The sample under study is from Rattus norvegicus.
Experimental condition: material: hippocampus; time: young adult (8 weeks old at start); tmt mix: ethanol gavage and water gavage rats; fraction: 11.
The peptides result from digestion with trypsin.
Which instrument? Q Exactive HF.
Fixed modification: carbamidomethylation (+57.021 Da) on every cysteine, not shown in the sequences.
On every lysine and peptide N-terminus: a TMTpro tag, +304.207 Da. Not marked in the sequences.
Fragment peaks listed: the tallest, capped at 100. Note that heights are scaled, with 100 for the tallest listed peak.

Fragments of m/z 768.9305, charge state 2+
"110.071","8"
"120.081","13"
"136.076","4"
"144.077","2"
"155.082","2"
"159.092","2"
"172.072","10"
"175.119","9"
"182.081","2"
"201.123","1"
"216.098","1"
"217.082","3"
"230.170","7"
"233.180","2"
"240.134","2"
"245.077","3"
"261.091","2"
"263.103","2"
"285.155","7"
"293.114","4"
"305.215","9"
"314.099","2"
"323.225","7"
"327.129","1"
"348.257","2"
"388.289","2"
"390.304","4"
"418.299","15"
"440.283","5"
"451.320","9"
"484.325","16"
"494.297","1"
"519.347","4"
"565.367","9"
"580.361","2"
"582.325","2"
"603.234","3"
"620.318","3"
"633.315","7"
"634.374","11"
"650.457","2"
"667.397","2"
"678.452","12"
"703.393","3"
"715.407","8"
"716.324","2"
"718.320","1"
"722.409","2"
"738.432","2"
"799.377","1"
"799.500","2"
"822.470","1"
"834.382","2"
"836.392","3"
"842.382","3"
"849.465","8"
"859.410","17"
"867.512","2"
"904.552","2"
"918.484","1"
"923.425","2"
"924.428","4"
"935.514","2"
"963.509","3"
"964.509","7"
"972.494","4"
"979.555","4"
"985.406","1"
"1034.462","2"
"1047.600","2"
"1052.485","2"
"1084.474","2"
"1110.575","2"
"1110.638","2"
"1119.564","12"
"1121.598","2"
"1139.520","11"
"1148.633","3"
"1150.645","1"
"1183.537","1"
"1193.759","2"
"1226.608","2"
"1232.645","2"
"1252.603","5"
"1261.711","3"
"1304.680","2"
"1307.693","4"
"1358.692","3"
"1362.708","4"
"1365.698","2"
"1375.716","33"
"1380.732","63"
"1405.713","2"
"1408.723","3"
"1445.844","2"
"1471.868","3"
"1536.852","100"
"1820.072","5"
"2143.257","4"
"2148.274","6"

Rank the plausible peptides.
LFIPEGCIQR [confident, 99%]

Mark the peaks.
120.08 (F immonium); 175.12 (y1); 305.22 (whole tag); 390.30 (a1); 418.30 (b1); 565.37 (b2); 633.32 (y5); 650.46 (a3); 678.45 (b3); 842.38 (y7-17); 859.41 (y7); 904.55 (b5); 972.49 (y8); 1119.56 (y9); 1121.60 (b7); 1536.85 (p)

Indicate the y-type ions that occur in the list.
y1, y5, y7, y8 and y9.

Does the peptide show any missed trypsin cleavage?
None.